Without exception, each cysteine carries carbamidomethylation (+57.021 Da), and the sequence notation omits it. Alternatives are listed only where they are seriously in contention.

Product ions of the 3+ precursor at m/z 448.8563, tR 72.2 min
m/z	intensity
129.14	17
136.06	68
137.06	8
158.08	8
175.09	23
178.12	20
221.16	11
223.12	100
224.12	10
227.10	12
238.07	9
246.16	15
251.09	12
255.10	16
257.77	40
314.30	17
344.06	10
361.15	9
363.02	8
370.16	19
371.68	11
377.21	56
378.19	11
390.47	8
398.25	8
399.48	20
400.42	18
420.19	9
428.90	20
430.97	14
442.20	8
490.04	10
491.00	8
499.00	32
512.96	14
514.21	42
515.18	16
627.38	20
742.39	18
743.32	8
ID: SYS[Phospho]ANDLHMAR
Estimated probability: 0.90
Lower-ranked matches: S[Phospho]YSANDLHMAR 0.05
Modifications: phosphorylation on S3; Chemical formula: C52H82N17O21PS; Calculated monoisotopic mass: 1343.5330 Da; Matched intensity: 66%; Bonds covered: 8 of 10; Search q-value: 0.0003
Peak labels under the best match:
223.12 → a2+
136.06 → imm(Y)
377.21 → y3+
514.21 → y4+
257.77 → y4++
499.00 → y9-H3PO4++
175.09 → y1+
627.38 → y5+
428.90 → y7++
742.39 → y6+
314.30 → y5++
515.18 → y4+ isotope
246.16 → y2+
251.09 → b2+
371.68 → y6++
378.19 → y3+ isotope
743.32 → y6+ isotope
158.08 → y1-NH3+

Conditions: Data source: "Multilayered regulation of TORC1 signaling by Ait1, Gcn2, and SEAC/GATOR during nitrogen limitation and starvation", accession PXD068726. The sample material stems from Saccharomyces cerevisiae. The peptides result from digestion with trypsin. Which instrument? Orbitrap Fusion Lumos. MS2 resolution: low (0.5 m/z tolerance).